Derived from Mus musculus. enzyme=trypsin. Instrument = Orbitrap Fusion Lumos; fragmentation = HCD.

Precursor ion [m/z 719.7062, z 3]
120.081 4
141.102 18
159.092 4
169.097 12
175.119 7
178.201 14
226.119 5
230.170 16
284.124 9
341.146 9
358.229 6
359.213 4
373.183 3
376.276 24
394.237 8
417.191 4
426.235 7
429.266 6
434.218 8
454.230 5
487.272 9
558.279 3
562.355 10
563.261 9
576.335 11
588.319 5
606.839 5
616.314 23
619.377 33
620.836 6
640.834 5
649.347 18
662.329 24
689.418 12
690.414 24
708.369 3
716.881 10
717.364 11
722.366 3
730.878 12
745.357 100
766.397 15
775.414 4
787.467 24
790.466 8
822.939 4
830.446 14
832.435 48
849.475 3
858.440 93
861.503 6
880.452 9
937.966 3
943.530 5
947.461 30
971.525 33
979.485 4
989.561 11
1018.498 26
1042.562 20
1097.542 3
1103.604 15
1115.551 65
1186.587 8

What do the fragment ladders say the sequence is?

Precursor m/z = 719.7062, charge = 3+, neutral mass = 2156.097 Da.

y-ion ladder, read starting at the C-terminus, from H2O plus a proton (19.018):
y1 175.119: +156.101 = R
y3 434.218: +259.099 = possibly C(+57.02) + V, or M + Q
y4 563.261: +129.043 = E
y5 662.329: +99.068 = V
y6 775.414: +113.085 = L/I
y7 832.435: +57.021 = G
y8 947.461: +115.026 = D
y9 1018.498: +71.037 = A
y10 1115.551: +97.053 = P
y11 1186.587: +71.036 = A
The whole peptide (MH+) lies 970.52 above the last y ion, matching a gap of unknown composition

The b-ion series, read from the N-terminus, with a start of 1.007 (one proton):
b1 359.213: +358.206 = E with the terminal +229.16
b2 487.272: +128.059 = Q
b3 616.314: +129.042 = E
b4 745.357: +129.043 = E
b5 858.440: +113.083 = L/I
b6 971.525: +113.085 = L/I
b7 1042.562: +71.037 = A

Sequence with mass gaps: [+229.1629]-EQEELLAPADGLVE[259.099]R. I and L are not distinguished.

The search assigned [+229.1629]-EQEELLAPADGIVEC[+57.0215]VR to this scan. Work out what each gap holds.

259.099: C[+57.0215]V, 259.099 by calculation
The whole peptide comes to 2156.099 Da, against 2156.097 measured.

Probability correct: 0.99
Marked peaks: internal AP-CO = 141.10, internal AP = 169.10, y1 = 175.12, tag ion = 230.17, internal PAD = 284.12, internal PADG = 341.15, b1 = 359.21, y3-NH3 = 417.19, y3 = 434.22, internal PADGI = 454.23, b2 = 487.27, y10++ = 558.28, y4 = 563.26, a3 = 588.32, b3 = 616.31, y5 = 662.33, a4 = 717.36, b4 = 745.36, y6 = 775.41, a5 = 830.45, y7 = 832.44, b5 = 858.44, a6 = 943.53, y8 = 947.46, b6 = 971.53, y9 = 1018.50, b7 = 1042.56, y10-H2O = 1097.54, y10 = 1115.55, y11 = 1186.59